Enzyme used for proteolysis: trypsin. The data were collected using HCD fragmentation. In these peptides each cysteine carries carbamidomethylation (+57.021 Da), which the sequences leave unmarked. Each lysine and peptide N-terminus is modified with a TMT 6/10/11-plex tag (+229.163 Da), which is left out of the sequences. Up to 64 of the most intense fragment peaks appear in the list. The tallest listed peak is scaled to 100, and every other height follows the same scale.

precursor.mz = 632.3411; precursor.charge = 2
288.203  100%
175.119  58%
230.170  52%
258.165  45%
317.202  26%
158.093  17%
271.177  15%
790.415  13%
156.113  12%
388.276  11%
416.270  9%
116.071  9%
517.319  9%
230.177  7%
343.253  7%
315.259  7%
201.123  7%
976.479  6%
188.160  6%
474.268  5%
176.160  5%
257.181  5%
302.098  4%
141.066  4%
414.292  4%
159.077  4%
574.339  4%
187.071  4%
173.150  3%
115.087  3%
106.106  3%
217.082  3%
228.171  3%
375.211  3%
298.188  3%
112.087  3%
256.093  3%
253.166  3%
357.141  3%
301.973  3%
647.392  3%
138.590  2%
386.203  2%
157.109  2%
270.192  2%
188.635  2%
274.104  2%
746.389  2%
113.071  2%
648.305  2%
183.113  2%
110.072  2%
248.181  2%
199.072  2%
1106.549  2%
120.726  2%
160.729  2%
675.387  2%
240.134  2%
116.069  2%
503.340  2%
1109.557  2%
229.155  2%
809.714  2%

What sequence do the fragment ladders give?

Given a precursor m/z of 632.3411 and a charge of 2+, the neutral mass equals 1262.668 Da.

In the y series, reading runs from the C-terminus and begins at water plus a proton (19.018):
y1 175.119: +156.101 = R
y2 288.203: +113.084 = L/I
y? 474.268: +186.065 = possibly W, or A + D, or E + G (order not shown)
From the final y ion to the whole peptide (MH+): 789.41 = a gap, not read here

b series | from N-terminus | start H+ (1.007):
b1 317.202: +316.195 = S with the terminal +229.16
b2 416.270: +99.068 = V
b3 517.319: +101.049 = T
b4 574.339: +57.020 = G
b5 675.387: +101.048 = T
b6 790.415: +115.028 = D
b? 976.479: +186.064 = possibly W, or A + D, or E + G (order not shown)
MH+ - H2O - last b ion: 269.19 = possibly L/I + R (order not shown)

What the steps support is SVTGTD[186.064]LR; they leave the rest open. L is written for L/I.

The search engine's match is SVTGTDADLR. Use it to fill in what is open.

186.064 Da is AD, whose residues add up to 186.064.
Total: 1262.667 Da calculated, 1262.668 Da from the precursor.

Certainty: 99%
Ion assignments: R-NH3 immonium = 112.087; internal-TG-H2O = 141.066; y1-H2O = 157.109; y1-NH3 = 158.093; internal-TG = 159.077; y1 = 175.119; internal-VT-H2O = 183.113; internal-DA = 187.071; internal-TD-H2O = 199.072; internal-VT = 201.123; internal-TD = 217.082; cleaved tag = 230.170; internal-GTD-H2O = 256.093; y2-H2O = 270.192; y2-NH3 = 271.177; internal-GTD = 274.104; y2 = 288.203; internal-DAD = 302.098; b1 = 317.202; y3-NH3 = 386.203; a2 = 388.276; b2 = 416.270; y4 = 474.268; b3 = 517.319; b4 = 574.339; a5 = 647.392; b5 = 675.387; b6 = 790.415; b8 = 976.479